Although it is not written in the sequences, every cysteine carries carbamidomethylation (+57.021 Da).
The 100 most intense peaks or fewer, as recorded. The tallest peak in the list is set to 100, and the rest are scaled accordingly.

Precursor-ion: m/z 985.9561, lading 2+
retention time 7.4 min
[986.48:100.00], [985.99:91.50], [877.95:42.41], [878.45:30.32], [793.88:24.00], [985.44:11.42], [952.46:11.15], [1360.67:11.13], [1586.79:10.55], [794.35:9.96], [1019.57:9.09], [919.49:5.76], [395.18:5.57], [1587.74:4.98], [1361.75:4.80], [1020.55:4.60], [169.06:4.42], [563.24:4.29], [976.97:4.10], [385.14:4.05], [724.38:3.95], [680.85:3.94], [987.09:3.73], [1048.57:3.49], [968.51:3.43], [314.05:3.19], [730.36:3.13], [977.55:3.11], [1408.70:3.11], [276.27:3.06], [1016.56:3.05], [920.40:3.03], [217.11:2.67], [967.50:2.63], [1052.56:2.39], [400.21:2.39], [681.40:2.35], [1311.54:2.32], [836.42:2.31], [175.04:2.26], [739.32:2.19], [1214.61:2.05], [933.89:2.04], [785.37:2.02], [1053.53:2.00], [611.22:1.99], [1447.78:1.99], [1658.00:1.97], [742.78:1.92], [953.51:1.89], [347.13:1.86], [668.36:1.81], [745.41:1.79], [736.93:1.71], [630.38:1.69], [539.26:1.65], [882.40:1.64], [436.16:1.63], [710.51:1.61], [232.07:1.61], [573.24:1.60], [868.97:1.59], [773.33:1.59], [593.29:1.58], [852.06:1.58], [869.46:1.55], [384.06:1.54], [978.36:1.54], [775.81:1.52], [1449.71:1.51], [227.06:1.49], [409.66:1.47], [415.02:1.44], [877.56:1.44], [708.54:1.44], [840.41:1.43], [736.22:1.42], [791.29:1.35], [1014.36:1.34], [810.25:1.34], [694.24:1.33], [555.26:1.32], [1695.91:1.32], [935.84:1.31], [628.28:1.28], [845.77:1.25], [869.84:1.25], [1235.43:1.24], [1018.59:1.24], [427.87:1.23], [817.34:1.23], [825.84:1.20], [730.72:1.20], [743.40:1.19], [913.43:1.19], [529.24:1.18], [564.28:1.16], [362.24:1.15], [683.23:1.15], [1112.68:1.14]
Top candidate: SEPAPEPSKEPQMSEAEK (confidence 0.99)
Modified residues: none
Monoisotopic mass: 1969.8939 Da
Mass error: +1.9 ppm
Matched intensity: 28%
Fragment annotation:
- y16^2+, 877.95
- y14^2+, 793.88
- y12, 1360.67
- y14, 1586.79
- y8, 919.49
- y14 iso1, 1587.74
- y12 iso1, 1361.75
- y5, 563.24
- p-18^2+, 976.97
- b4, 385.14
- y12^2+, 680.85
- y9, 1048.57
- b13, 1408.70
- y2, 276.27
- y8 iso1, 920.40
- b2, 217.11
- b10, 1052.56
- b10 iso1, 1053.53
- b6, 611.22
- y3, 347.13
- y13^2+, 745.41
- b6-18, 593.29
- y6, 694.24
- b16, 1695.91
- y5 iso1, 564.28

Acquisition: The sample under study is from Nitrosopumilus maritimus SCM1. Recorded for this sample: strain: SCM1; material: whole cells; medium: trace metal clean medium with 1 mM ammonia. For digestion, trypsin was used. Mass spectrometer: Orbitrap Fusion. Fragment masses are of low resolution, good to about 0.5 m/z.